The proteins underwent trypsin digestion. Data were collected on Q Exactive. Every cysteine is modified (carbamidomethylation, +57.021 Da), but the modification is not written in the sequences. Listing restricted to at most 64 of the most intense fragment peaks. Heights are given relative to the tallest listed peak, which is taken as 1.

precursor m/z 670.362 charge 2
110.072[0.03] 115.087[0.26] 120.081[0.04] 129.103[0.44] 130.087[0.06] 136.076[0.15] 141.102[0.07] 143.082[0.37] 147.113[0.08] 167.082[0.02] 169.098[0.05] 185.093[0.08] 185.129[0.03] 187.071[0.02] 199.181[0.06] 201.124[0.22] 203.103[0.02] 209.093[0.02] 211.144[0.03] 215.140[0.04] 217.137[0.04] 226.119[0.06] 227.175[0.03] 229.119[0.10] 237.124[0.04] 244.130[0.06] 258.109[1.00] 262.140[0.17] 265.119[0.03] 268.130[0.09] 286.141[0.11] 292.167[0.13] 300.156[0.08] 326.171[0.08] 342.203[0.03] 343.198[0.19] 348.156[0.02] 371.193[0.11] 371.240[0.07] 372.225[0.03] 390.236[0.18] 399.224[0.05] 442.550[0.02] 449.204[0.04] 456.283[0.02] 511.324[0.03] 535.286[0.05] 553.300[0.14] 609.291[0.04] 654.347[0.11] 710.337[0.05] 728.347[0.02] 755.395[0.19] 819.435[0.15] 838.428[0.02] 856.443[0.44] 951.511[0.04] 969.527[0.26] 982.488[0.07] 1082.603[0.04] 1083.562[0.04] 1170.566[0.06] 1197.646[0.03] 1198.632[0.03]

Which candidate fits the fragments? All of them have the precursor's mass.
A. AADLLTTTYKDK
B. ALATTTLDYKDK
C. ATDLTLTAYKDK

AADLLTTTYKDK, candidate A.

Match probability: 0.99
Fragment assignments: 147.113 = y1 | 262.140 = y2 | 390.236 = y3 | 553.300 = y4 | 654.347 = y5 | 755.395 = y6 | 856.443 = y7 | 969.527 = y8 | 1082.603 = y9 | 1197.646 = y10 | 143.082 = b2 | 258.109 = b3 | 371.193 = b4 | 129.103 = y1-H2O | 130.087 = y1-NH3 | 244.130 = y2-H2O | 372.225 = y3-H2O | 535.286 = y4-H2O | 838.428 = y7-H2O | 951.511 = y8-H2O | 115.087 = a2 | 343.198 = a4 | 185.093 = int TT-H2O | 187.071 = int AD | 199.181 = int LL-CO | 201.124 = int DL-CO | 203.103 = int TT | 215.140 = int LT | 227.175 = int LL | 229.119 = int DL | 237.124 = int TY-CO | 265.119 = int TY | 292.167 = int YK | 300.156 = int ADL | 342.203 = int DLL | 136.076 = imm Y